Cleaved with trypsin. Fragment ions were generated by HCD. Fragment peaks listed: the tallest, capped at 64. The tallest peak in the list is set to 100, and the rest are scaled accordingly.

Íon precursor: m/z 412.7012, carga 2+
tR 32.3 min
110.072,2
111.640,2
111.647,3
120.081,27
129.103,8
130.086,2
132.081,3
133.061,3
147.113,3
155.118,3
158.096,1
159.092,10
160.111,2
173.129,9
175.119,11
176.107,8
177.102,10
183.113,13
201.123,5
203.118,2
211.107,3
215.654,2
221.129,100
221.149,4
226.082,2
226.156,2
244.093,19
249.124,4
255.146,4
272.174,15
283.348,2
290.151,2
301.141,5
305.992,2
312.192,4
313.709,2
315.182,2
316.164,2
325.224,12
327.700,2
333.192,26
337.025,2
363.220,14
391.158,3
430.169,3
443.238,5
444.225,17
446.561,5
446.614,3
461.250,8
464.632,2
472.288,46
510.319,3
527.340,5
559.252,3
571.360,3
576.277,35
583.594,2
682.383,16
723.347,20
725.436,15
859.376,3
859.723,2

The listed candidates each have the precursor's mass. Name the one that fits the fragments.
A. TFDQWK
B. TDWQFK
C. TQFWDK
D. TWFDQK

TFDQWK, choice A. Match counts for b and y ions: 6 for A, 2 for B, 2 for C and 2 for D.

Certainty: 99%
Fragment ions: 221.129 a2+, 576.277 y4+, 120.081 imm F, 333.192 y2+, 723.347 y5+, 244.093 int(DQ), 444.225 y3-NH3+, 159.092 imm W, 129.103 y1-H2O+, 461.250 y3+, 443.238 y3-H2O+, 249.124 b2+, 430.169 int(DQW), 559.252 y4-NH3+, 147.113 y1+, 316.164 y2-NH3+, 130.086 y1-NH3+, 315.182 y2-H2O+